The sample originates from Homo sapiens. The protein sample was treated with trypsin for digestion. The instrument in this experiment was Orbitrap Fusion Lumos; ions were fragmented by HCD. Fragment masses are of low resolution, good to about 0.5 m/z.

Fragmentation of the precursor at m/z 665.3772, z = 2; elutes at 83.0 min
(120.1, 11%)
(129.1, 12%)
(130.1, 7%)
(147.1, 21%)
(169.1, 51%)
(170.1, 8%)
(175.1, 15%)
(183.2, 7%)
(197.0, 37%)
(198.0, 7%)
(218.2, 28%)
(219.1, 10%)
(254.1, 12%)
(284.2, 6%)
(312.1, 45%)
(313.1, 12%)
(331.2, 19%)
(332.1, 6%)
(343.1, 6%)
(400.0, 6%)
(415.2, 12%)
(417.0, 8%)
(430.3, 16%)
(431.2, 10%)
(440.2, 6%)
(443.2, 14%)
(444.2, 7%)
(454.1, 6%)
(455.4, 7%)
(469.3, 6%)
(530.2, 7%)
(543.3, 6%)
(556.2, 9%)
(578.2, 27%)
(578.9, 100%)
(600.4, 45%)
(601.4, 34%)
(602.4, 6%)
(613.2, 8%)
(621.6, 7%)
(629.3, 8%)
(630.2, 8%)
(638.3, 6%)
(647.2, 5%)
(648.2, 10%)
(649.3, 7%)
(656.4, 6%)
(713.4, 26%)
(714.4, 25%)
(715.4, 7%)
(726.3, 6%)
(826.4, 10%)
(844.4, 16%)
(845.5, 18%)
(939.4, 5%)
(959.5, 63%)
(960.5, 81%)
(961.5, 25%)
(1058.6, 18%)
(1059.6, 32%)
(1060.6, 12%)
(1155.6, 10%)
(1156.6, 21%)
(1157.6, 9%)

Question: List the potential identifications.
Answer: SSPVDMLGIVLAK
Probability: 0.99

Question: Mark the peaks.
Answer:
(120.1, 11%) ?
(129.1, 12%) y1-H2O
(130.1, 7%) ?
(147.1, 21%) y1
(169.1, 51%) ?
(170.1, 8%) ?
(175.1, 15%) b2
(183.2, 7%) ?
(197.0, 37%) ?
(198.0, 7%) ?
(218.2, 28%) y2
(219.1, 10%) ?
(254.1, 12%) b3-H2O
(284.2, 6%) ?
(312.1, 45%) ?
(313.1, 12%) ?
(331.2, 19%) y3
(332.1, 6%) ?
(343.1, 6%) a4
(400.0, 6%) ?
(415.2, 12%) ?
(417.0, 8%) ?
(430.3, 16%) y4
(431.2, 10%) ?
(440.2, 6%) ?
(443.2, 14%) ?
(444.2, 7%) ?
(454.1, 6%) ?
(455.4, 7%) ?
(469.3, 6%) ?
(530.2, 7%) ?
(543.3, 6%) y5
(556.2, 9%) ?
(578.2, 27%) y11 2+
(578.9, 100%) ?
(600.4, 45%) y6
(601.4, 34%) ?
(602.4, 6%) ?
(613.2, 8%) ?
(621.6, 7%) ?
(629.3, 8%) ?
(630.2, 8%) ?
(638.3, 6%) ?
(647.2, 5%) ?
(648.2, 10%) ?
(649.3, 7%) ?
(656.4, 6%) p-H2O 2+
(713.4, 26%) y7
(714.4, 25%) ?
(715.4, 7%) ?
(726.3, 6%) ?
(826.4, 10%) ?
(844.4, 16%) y8
(845.5, 18%) ?
(939.4, 5%) ?
(959.5, 63%) y9
(960.5, 81%) ?
(961.5, 25%) ?
(1058.6, 18%) y10
(1059.6, 32%) ?
(1060.6, 12%) ?
(1155.6, 10%) y11
(1156.6, 21%) ?
(1157.6, 9%) ?

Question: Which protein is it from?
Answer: Nebulin (NEB, P20929), residues 3573 to 3585.

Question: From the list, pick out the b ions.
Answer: b2.

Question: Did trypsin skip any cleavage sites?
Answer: None were missed.